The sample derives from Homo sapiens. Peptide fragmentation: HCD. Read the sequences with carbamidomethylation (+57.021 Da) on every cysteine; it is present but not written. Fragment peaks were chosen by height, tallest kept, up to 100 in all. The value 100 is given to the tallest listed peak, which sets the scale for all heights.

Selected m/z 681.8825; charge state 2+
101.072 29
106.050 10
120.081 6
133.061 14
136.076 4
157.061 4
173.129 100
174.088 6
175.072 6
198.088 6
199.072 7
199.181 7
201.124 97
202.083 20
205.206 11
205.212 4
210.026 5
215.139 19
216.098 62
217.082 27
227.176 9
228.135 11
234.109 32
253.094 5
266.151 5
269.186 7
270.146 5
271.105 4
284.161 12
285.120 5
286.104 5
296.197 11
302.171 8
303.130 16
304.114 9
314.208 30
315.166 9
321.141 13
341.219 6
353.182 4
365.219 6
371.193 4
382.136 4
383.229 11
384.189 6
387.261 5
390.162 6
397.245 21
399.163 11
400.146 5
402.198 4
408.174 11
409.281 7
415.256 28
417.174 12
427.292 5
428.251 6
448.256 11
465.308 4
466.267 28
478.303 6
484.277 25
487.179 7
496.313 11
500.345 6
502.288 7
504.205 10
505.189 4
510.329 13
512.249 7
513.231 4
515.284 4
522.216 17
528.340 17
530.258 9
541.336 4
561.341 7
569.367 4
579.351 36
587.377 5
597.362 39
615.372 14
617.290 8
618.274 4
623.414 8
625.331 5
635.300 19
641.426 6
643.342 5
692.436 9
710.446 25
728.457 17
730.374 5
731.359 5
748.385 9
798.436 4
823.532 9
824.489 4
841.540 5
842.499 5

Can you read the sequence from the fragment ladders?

Converting the precursor at m/z 681.8825 (2+) to neutral mass gives 1361.750 Da.

For the y series, read from the C-terminus and start from water plus a proton (19.018):
y1 106.050: +87.032 = S
y2 234.109: +128.059 = Q
y3 321.141: +87.032 = S
y4 408.174: +87.033 = S
y5 522.216: +114.042 = N
y6 635.300: +113.084 = L/I
y7 748.385: +113.085 = L/I
From: last y ion; to: whole peptide (MH+); difference: 614.37 = an unassigned stretch

b ions, from the N-terminus, starting at a proton (1.007):
b2 201.124: +200.117 = perhaps L/I + S, or T + V (order unknown)
b3 314.208: +113.084 = L/I
b4 415.256: +101.048 = T
b5 502.288: +87.032 = S
b6 615.372: +113.084 = L/I
b7 728.457: +113.085 = L/I
b8 841.540: +113.083 = L/I

Combined: [200.117 Da]LTSLLLNSSQS. These steps give only the mass of each gap. Mass does not tell L from I, so L stands for either.

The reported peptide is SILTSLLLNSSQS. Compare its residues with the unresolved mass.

- SI: calculated 200.116, observed 200.117
Total: 1361.740 Da calculated, 1361.750 Da from the precursor.

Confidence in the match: 99%
Ions assigned:
- 101.072: imm(Q)
- 106.050: y1
- 157.061: int(SS-H2O)
- 173.129: a2
- 174.088: int(NS-CO)
- 175.072: int(SS)
- 199.181: int(IL-CO)
- 201.124: b2
- 202.083: int(NS)
- 215.139: int(LT)
- 216.098: y2-H2O
- 217.082: y2-NH3
- 227.176: int(IL)
- 228.135: int(LN)
- 234.109: y2
- 284.161: int(LTS-H2O)
- 296.197: b3-H2O
- 302.171: int(LTS)
- 303.130: y3-H2O
- 304.114: y3-NH3
- 314.208: b3
- 315.166: int(LNS)
- 321.141: y3
- 341.219: int(LLN)
- 387.261: a4
- 390.162: y4-H2O
- 397.245: b4-H2O
- 402.198: int(LNSS)
- 408.174: y4
- 415.256: b4
- 417.174: int(NSSQ)
- 427.292: int(SLLL)
- 428.251: int(LLNS)
- 484.277: b5-H2O
- 502.288: b5
- 504.205: y5-H2O
- 505.189: y5-NH3
- 522.216: y5
- 587.377: a6
- 597.362: b6-H2O
- 615.372: b6
- 617.290: y6-H2O
- 618.274: y6-NH3
- 635.300: y6
- 710.446: b7-H2O
- 728.457: b7
- 730.374: y7-H2O
- 731.359: y7-NH3
- 748.385: y7
- 823.532: b8-H2O
- 841.540: b8